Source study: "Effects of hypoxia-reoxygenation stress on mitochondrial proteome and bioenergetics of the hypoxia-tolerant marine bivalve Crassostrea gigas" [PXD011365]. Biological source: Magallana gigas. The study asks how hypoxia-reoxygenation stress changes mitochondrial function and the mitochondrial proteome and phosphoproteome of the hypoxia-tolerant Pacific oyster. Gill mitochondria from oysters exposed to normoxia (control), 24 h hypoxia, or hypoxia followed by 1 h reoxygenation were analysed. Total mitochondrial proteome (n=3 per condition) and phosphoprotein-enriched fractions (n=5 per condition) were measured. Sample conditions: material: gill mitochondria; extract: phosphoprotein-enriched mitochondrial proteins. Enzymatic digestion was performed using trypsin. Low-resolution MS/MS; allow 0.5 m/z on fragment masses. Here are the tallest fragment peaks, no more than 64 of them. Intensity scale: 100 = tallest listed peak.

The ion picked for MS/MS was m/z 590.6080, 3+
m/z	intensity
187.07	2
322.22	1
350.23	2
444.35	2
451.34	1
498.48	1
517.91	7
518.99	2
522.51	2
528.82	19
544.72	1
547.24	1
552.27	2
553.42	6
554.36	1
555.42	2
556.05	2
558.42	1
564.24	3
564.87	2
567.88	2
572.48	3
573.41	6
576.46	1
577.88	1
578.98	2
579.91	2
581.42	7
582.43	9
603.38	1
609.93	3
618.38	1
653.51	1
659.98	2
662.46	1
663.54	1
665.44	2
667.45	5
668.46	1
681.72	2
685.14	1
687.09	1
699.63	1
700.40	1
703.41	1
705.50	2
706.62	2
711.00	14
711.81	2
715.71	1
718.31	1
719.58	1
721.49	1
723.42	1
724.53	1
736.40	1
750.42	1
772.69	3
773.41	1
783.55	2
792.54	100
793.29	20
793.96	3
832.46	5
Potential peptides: {"SVYSDIAFC[Carbamidomethyl]HAMVNR": "99%"}
PTMs: carbamidomethylation on C9 | Formula: C76H116N22O23S2 | Calculated mass: 1768.8025 Da | Precursor mass error: -0.2 ppm | Share of listed intensity explained: 58% | Bond coverage: 6 of 14 | Residues the ladder does not order: S1-V2, F8-R15
Peak assignments:
| m/z | ion |
|---|---|
| 517.91 | y8^2 |
| 553.42 | y9^2 |
| 609.93 | y10^2 |
| 667.45 | y11^2 |
| 711.00 | y12^2 |
| 792.54 | y13^2 |
| 528.82 | y13^3 |
| 187.07 | b2 |
| 573.41 | y5-NH3 |
| 783.55 | y13-H2O^2 |